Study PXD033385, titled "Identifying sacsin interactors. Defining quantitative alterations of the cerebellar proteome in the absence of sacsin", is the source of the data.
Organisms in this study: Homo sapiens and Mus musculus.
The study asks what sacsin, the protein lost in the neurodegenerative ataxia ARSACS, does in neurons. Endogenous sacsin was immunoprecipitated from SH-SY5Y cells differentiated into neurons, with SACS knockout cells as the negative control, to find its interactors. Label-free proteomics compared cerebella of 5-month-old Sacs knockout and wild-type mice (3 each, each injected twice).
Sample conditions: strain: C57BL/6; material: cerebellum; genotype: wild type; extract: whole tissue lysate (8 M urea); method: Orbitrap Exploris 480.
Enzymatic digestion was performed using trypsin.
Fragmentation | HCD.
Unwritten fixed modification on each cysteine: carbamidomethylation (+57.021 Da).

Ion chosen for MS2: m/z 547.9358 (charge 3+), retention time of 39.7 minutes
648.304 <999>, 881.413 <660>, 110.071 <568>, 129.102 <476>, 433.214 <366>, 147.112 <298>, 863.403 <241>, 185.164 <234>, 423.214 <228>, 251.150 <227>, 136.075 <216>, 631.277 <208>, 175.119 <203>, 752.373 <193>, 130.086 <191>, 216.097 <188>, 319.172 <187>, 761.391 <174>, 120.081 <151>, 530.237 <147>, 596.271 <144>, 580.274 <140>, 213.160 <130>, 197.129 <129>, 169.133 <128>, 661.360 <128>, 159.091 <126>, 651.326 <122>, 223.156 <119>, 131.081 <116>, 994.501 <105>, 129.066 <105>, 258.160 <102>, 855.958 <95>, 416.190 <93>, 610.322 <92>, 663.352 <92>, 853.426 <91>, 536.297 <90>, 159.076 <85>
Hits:
1. WVHLDTEITNNSGR	very strong
Modified residues: none
Formula: C70H108N22O24
Explained intensity: 64%
Backbone bonds with an ion: 9 of 13
Protein match: Membrane-associated phosphatidylinositol transfer protein 3 (Pitpnm3, Q3UHE1)
Location: 683-696
Taxon: Mus musculus
Peak labels: 175.12 (y1 +R) | 319.17 (y3 +SG) | 433.21 (y4 +N) | 648.30 (y6 +TN) | 761.39 (y7 +I) | 423.21 (b3 +WVH) | 536.30 (b4 +L) | 651.33 (b5 +D) | 752.37 (b6 +T) | 881.41 (b7 +E) | 994.50 (b8 +I) | 416.19 (y4-NH3) | 530.24 (y5-NH3) | 631.28 (y6-NH3) | 863.40 (b7-H2O) | 258.16 (a2) | 216.10 (TN internal) | 223.16 (HL-CO internal) | 251.15 (HL internal) | 110.07 (imm. H) | 159.09 (imm. W)